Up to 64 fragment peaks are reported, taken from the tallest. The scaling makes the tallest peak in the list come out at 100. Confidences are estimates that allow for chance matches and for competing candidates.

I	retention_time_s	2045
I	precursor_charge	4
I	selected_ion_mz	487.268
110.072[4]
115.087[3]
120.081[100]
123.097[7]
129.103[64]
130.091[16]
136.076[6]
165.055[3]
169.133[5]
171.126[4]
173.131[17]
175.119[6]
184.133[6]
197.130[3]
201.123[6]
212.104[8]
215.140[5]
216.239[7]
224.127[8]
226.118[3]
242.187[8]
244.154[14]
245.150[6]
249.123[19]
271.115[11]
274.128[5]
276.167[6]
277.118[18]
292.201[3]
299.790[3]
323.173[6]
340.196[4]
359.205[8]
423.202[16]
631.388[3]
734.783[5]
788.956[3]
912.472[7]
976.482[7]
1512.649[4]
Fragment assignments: y1 (175.12), y2 (276.17), y3 (423.20), y3^2 (212.10), y8 (976.48), b2 (277.12), b5 (631.39), y3-CH4SO (359.21), a2 (249.12), internal PV-CO (169.13), internal PV (197.13), internal LK (242.19), internal PNK (340.20), imm F (120.08)
Match: FELKLPNKPVEDIM[Oxidation]TR
Certainty: high
PTMs: oxidation on M14
Chemical formula: C87H144N22O26S
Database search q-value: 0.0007
Measured neutral mass: 1945.043 Da
Stretches of unproven order: F1-E2, L3-L5, P6-K8, P9-I13

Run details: The sample is from Pyrococcus furiosus. Recorded for this sample: material: His-tag affinity eluate from cell lysate; genotype: His-tagged rpoD (RNA polymerase subunit D); treatment: pulldown bait: His-tagged RNA polymerase; time: 12 hours growth; medium: half-strength SME with yeast extract, peptone, pyruvate; setting: 95 °C, anaerobic. The protease used was trypsin. Acquisition was done on Q Exactive HF.